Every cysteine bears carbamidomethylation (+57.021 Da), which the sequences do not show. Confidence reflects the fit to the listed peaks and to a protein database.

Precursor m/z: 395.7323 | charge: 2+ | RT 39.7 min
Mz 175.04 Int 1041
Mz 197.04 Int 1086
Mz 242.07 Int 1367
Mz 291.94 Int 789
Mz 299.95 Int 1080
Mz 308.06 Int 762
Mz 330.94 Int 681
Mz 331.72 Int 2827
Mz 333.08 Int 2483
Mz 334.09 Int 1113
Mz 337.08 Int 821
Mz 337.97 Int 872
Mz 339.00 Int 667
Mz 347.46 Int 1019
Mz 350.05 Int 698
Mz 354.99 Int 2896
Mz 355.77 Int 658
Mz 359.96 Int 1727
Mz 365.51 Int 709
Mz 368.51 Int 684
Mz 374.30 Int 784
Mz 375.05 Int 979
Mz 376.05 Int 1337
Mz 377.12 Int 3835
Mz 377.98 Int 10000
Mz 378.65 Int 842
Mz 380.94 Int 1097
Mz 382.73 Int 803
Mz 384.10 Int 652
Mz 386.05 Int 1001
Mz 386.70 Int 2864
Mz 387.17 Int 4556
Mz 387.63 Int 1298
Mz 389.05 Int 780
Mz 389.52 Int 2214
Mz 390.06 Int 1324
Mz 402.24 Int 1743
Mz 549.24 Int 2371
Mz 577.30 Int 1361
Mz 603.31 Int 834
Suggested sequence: AGLFNLR
Est. probability: 0.85
Other contenders: QIGLGFR (0.05); AVANFLR (0.05)
Mods: none
Calculated monoisotopic mass: 789.4497 Da
From protein: Thimet oligopeptidase (Thop1, Q8C1A5)
Residues: 547-553
Species: Mus musculus
Neutral mass: 789.450 Da
Termini: one end was not made by the enzyme
Annotated peaks, assuming the first: 386.70 (parent-H2O++) | 331.72 (y5++) | 549.24 (y4) | 402.24 (y3) | 242.07 (b3) | 175.04 (y1) | 389.05 (b4) | 384.10 (y3-H2O)

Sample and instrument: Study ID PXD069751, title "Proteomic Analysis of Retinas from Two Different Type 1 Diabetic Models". Sample from Mus musculus. Experimental condition: material: retina. The proteins had been digested by trypsin. For these measurements the instrument was Orbitrap Eclipse and fragmentation was done by CID. Fragments were measured at unit resolution, so match them within 0.5 m/z.